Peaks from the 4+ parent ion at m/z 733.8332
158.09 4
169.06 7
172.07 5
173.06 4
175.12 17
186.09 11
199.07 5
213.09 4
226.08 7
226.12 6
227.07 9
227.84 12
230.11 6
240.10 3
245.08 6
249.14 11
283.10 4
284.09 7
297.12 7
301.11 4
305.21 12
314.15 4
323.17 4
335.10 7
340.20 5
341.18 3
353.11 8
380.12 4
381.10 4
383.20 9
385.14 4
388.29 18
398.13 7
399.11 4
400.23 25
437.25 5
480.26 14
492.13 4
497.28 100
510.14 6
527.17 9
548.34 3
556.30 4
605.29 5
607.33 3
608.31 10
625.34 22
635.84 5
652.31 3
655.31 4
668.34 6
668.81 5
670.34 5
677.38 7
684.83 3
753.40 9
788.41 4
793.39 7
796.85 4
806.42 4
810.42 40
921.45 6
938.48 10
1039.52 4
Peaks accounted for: 175.12 -> y1, 400.23 -> y3, 497.28 -> y4, 249.14 -> y4^2+, 625.34 -> y5, 753.40 -> y6, 810.42 -> y7, 938.48 -> y8, 1039.52 -> y9, 245.08 -> b2, 796.85 -> b11^2+, 158.09 -> y1-NH3, 383.20 -> y3-NH3, 480.26 -> y4-NH3, 608.31 -> y5-NH3, 793.39 -> y7-NH3, 921.45 -> y8-NH3, 227.07 -> b2-H2O, 284.09 -> b3-H2O, 398.13 -> b4-H2O, 399.11 -> b4-NH3, 527.17 -> b5-H2O, 172.07 -> GN internal, 173.06 -> DG internal, 186.09 -> QG internal, 226.12 -> QP internal, 230.11 -> TQ internal, 283.10 -> GNE-H2O internal, 301.11 -> GNE internal, 314.15 -> QGQ internal, 323.17 -> QPP internal, 548.34 -> DK[TMTpro] internal, 677.38 -> EDK[TMTpro] internal, 806.42 -> EEDK[TMTpro] internal, 305.21 -> whole tag
Plausible peptides: {"EDGNEEDK[TMTpro]ENQGDETQGQQPPQR": "90%"}
Modified residues: a TMTpro tag on K8 | Monoisotopic mass: 2931.3039 Da | Precursor mass error: -0.1 ppm | Protein: Y-box-binding protein 1 (YBX1, P67809) | Protein's organism: Homo sapiens | Precursor neutral mass: 2931.304 Da | Order not fixed by the main ion series: E1-D2, G3-Q11, G12-E14, P21-Q22

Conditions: Origin (species): Homo sapiens. Experimental condition: method: TMTpro 18-plex, Orbitrap HCD MS2. The sample was digested using trypsin. Fragmentation | HCD.